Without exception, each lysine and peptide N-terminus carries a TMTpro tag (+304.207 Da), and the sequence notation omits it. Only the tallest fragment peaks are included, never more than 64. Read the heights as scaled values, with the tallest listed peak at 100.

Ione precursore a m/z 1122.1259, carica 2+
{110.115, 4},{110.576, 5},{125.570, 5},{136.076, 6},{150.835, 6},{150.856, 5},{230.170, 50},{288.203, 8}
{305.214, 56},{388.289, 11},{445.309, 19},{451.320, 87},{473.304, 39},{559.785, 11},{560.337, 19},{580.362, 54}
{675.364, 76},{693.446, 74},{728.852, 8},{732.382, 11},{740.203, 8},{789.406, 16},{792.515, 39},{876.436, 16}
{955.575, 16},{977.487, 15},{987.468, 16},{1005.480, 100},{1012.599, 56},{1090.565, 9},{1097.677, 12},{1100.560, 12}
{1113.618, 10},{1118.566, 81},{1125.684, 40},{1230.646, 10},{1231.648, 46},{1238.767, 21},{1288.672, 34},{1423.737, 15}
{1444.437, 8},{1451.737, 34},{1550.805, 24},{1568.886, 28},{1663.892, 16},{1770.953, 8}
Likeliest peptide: PASDGGSEILGYVLEK
ID confidence: 0.99
Modified residues: only the fixed ones
Formula: C88[13C]14H165N19[15N]4O32
Precursor error: +1.4 ppm
Explained intensity: 88%
Cleavages seen: 14 of 15
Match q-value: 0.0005
From protein: Titin (Ttn, A2ASS6)
Neutral mass: 2242.237 Da
Stretches of unproven order: P1-A2
Fragment ions: 1005.48 b8 | 451.32 y1 | 1118.57 b9 | 675.36 b4 | 693.45 y3 | 1012.60 y6 | 305.21 tag ion | 580.36 y2 | 1231.65 b10 | 1125.68 y7 | 792.52 y4 | 473.30 b2 | 1451.74 b12 | 1288.67 b11 | 1568.89 y12 | 1550.81 b13 | 1238.77 y8 | 560.34 b3 | 445.31 a2 | 987.47 b8-18 | 955.58 y5 | 876.44 b7 | 789.41 b6 | 1663.89 b14 | 1423.74 a12 | 977.49 a8 | 1100.56 b9-18 | 732.38 b5 | 1113.62 p-17^2 | 1090.57 a9 | 1770.95 y14 | 136.08 imm. Y

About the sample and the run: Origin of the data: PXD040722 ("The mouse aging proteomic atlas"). Sample species: Mus musculus. Conditions of this sample: strain: C57BL/6J; genotype: wild type; mixed in run: ages 6, 15, 24 and 30 months. The digesting enzyme was trypsin. MS/MS acquired on Orbitrap Fusion Lumos.